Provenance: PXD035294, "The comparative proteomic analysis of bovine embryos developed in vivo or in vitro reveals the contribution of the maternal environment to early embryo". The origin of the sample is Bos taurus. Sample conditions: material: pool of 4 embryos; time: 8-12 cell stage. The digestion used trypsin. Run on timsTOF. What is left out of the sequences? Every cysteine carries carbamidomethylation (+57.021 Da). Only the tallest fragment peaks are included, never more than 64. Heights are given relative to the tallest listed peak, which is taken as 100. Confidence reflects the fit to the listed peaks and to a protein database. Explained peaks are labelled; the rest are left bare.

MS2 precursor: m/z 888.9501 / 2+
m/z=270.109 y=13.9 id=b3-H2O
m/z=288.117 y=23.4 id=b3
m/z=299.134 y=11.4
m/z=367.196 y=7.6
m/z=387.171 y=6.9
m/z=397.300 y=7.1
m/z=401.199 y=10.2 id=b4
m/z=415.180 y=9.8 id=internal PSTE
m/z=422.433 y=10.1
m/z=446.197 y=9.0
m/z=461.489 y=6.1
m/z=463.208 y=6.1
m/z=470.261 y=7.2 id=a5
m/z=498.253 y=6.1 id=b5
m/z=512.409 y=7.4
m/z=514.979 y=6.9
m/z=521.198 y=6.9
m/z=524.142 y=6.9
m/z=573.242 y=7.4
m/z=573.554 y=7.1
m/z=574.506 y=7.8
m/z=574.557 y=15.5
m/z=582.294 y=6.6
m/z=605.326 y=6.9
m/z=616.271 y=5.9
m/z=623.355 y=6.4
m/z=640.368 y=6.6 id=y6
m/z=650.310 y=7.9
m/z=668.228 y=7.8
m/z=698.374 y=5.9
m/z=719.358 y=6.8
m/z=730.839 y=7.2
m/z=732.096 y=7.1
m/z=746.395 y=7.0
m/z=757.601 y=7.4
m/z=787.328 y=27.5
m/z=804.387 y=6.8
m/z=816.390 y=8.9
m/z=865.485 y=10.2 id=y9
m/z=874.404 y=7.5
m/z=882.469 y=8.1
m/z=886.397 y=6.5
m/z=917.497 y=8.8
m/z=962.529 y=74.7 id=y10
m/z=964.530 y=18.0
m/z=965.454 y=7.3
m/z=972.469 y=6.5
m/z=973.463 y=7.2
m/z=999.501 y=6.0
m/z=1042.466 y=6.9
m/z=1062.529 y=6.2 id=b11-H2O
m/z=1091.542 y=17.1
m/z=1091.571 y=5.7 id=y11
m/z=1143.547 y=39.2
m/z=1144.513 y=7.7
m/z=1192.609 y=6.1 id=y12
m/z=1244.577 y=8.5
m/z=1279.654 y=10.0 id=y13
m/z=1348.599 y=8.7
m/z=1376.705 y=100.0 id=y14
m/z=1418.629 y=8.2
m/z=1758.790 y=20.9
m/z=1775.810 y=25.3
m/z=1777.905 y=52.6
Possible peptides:
1) DTALPSTEPPAGDLPAPK (prob. 0.90)
Modified residues: none
Precursor mass error: -4.8 ppm
Cleavages seen: 8 of 17
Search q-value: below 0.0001